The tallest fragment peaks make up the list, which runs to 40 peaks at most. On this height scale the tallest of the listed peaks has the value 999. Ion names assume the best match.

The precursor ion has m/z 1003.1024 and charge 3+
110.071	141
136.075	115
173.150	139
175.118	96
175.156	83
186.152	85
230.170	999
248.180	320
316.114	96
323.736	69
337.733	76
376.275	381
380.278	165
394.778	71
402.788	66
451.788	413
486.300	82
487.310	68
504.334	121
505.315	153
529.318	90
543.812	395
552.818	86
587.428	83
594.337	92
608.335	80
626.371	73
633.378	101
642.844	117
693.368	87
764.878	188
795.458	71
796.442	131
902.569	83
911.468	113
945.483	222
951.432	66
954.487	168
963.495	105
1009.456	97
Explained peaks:
mz,ion
136.08,imm(Y)
230.17,tag ion
337.73,b_2++
376.28,y_1
451.79,b_4++
486.30,b_5-H3PO4++
487.31,y_2-NH3
504.33,y_2
543.81,b_6-H3PO4++
587.43,b_1
608.34,b_7-H3PO4++
795.46,y_4
902.57,b_4
Possible sequences:
#1 [+229.1629]-K[+229.1629]SLDS[+79.9663]DES[+79.9663]EDEEDDYQQK[+229.1629]: 90%
#2 [+229.1629]-K[+229.1629]SLDS[+79.9663]DESEDEEDDY[+79.9663]QQK[+229.1629]: 5%
Formula: C110[13C]12H192N25[15N]3O55P2
Calculated monoisotopic mass: 3006.2877 Da
Precursor error: -0.8 ppm
Intensity explained: 48%
Bond coverage: 6 of 17
Protein match: 28 kDa heat- and acid-stable phosphoprotein (PDAP1, Q13442)
Organism: Homo sapiens

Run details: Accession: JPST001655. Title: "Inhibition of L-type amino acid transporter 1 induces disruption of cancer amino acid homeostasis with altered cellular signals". The sample derives from Homo sapiens. Digestion: trypsin. Recorded on Q Exactive.